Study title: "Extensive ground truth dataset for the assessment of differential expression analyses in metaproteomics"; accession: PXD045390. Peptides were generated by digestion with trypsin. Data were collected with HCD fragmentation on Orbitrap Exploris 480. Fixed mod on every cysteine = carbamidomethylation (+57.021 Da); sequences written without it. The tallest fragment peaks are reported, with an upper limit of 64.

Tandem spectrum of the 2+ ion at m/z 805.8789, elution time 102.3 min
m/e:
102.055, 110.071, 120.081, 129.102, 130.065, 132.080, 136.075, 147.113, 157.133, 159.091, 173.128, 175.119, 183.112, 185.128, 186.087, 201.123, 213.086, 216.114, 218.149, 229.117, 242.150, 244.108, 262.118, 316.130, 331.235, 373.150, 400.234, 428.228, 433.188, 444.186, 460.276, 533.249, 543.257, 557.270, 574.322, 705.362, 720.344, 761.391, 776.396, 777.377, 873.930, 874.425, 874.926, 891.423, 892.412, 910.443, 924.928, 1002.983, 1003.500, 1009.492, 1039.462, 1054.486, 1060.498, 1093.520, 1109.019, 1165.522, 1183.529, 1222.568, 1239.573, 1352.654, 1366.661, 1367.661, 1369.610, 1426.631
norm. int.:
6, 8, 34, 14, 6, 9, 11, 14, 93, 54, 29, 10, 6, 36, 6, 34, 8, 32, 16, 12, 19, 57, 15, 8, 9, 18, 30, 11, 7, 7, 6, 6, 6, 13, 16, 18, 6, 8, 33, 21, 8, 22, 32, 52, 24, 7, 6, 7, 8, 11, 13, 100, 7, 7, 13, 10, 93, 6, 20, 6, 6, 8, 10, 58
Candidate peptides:
- AIGWEYDAMNEIAK (very high, 99%)
Modifications: none
Chemical formula: C72H107N17O23S
Mass error: -0.9 ppm
Bond coverage: 12 of 13
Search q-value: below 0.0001
Precursor neutral mass: 1609.743 Da
Stretches of unproven order: A1-I2
Fragment annotation: 147.113 -> y(1), 218.149 -> y(2), 331.235 -> y(3), 460.276 -> y(4), 574.322 -> y(5), 705.362 -> y(6), 776.396 -> y(7), 891.423 -> y(8), 1054.486 -> y(9), 1183.529 -> y(10), 1369.610 -> y(11), 1426.631 -> y(12), 185.128 -> b(2), 242.150 -> b(3), 428.228 -> b(4), 557.270 -> b(5), 129.102 -> y(1)-H2O, 201.123 -> y(2)-NH3, 1165.522 -> y(10)-H2O, 157.133 -> a(2), 400.234 -> a(4), 216.114 -> internal GW-CO, 244.108 -> internal GW, 316.130 -> internal WE, 373.150 -> internal GWE, 102.055 -> imm E, 136.075 -> imm Y, 159.091 -> imm W
Probably co-isolated: SLPDGVEETHISLFDGTNCGLR (3+), giving 175.119 -> y(1), 720.344 -> y(6), 1039.462 -> y(9), 1239.573 -> y(11), 1352.654 -> y(12)